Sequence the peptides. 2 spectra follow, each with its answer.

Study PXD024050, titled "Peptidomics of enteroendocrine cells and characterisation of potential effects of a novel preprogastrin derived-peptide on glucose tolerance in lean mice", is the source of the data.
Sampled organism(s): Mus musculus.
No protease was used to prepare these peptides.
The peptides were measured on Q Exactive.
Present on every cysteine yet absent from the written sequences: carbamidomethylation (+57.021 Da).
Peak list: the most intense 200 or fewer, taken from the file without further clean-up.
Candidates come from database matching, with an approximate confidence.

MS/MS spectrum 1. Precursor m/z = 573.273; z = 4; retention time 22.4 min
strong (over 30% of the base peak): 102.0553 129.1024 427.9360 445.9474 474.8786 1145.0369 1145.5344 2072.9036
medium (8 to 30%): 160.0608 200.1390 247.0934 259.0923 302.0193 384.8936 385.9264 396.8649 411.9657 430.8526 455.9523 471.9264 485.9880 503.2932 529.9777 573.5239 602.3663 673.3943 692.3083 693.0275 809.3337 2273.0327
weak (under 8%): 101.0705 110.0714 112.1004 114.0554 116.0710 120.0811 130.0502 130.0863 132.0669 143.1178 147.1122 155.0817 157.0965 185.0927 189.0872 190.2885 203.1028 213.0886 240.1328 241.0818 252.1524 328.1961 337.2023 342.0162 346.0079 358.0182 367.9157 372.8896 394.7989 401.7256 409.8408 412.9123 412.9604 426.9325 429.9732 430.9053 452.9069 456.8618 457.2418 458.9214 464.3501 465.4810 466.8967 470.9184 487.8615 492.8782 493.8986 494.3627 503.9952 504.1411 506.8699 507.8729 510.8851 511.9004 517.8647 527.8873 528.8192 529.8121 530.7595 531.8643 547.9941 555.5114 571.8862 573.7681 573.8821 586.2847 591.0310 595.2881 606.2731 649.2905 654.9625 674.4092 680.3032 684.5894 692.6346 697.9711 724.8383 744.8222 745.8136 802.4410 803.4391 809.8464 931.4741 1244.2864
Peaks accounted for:
- 1145.5344: prec 2+
- 129.1024: y1-H2O
- 2072.9036: y17-H2O
- 102.0553: Imm-E
- 602.3663: y5
- 503.2932: y4
- 673.3943: y6
- 200.1390: b2
- 809.3337: b13 2+
- 802.4410: y7
- 680.3032: b11 2+
- 555.5114: y18 4+
- 744.8222: b12 2+
- 586.2847: b5
- 595.2881: y10 2+
- 931.4741: y8
- 654.9625: y16 3+
- 337.2023: y6 2+
- 457.2418: b4
- 328.1961: b3
- 147.1122: y1
- 530.7595: y9 2+
- 401.7256: y7 2+
- 101.0705: Imm-Q
- 130.0863: y1-NH3
- 803.4391: y7 isotope
- 252.1524: y4 2+
Best hit: AKQEEKEEEEEEEAVAREK [confident]
Modified residues: none
Source protein: Chromogranin-A (Chga, P26339)
Position in protein: 233-251
Taxon: Mus musculus

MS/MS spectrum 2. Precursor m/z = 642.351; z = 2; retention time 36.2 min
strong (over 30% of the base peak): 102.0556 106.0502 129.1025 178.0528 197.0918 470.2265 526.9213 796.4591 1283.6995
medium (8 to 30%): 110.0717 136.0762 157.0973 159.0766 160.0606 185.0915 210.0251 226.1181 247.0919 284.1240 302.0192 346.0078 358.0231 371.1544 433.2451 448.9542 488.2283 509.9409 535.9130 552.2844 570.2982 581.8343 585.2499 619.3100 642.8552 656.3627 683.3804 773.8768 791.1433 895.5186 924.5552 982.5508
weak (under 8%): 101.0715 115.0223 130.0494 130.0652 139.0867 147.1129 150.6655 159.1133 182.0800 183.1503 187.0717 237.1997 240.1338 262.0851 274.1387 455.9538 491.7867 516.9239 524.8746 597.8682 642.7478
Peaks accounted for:
- 129.1025: y1-H2O
- 197.0918: b2-H2O
- 470.2265: b5-H2O
- 796.4591: y7
- 683.3804: y6
- 371.1544: b4-H2O
- 982.5508: y9
- 895.5186: y8
- 433.2451: y4
- 284.1240: b3-H2O
- 488.2283: b5
- 570.2982: y5
- 552.2844: y5-H2O
- 110.0717: Imm-H
- 274.1387: a3
- 491.7867: y9 2+
- 101.0715: Imm-Q
- 147.1129: y1
Best hit: [Acetyl]-TASSVLLHTGQK [confident]
Modified residues: acetylation on the N-terminus